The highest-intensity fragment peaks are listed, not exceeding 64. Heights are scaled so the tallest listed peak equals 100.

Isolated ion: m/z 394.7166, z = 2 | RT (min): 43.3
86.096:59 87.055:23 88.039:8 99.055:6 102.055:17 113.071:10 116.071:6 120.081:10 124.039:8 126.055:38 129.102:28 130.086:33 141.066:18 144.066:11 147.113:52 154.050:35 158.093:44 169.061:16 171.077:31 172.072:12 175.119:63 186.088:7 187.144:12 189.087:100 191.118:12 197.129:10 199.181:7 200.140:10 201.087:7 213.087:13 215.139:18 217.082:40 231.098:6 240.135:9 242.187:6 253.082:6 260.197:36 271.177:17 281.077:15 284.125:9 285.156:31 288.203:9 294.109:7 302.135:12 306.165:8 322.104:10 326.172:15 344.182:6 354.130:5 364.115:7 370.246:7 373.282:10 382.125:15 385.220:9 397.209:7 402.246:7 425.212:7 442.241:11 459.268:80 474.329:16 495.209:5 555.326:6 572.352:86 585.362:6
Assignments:
* 86.096 = Imm-L/I
* 87.055 = Imm-N
* 102.055 = Imm-E
* 158.093 = y1-NH3
* 172.072 = int. GN
* 175.119 = y1
* 189.087 = a2
* 217.082 = b2
* 271.177 = y2-NH3
* 285.156 = int. LGN
* 288.203 = y2
* 385.220 = y3-NH3
* 402.246 = y3
* 442.241 = y4-NH3
* 459.268 = y4
* 555.326 = y5-NH3
* 572.352 = y5
Candidate peptides:
* SELGNIR 0.95
Modified residues: none; Elemental formula: C32H57N11O12; Calculated mass: 787.4188 Da; Bond coverage: 5 of 6; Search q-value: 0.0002; Protein: Asp23/Gls24 family envelope stress response protein (HMPREF0397_1889, D5RFA4); Protein's organism: Fusobacterium nucleatum; Observed mass: 787.419 Da; Order not fixed by the main ion series: S1-E2

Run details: Sampled organism(s): Fusobacterium nucleatum subsp. nucleatum ATCC 23726. Protease used: trypsin. The instrument in this experiment was Orbitrap Fusion; ions were fragmented by HCD.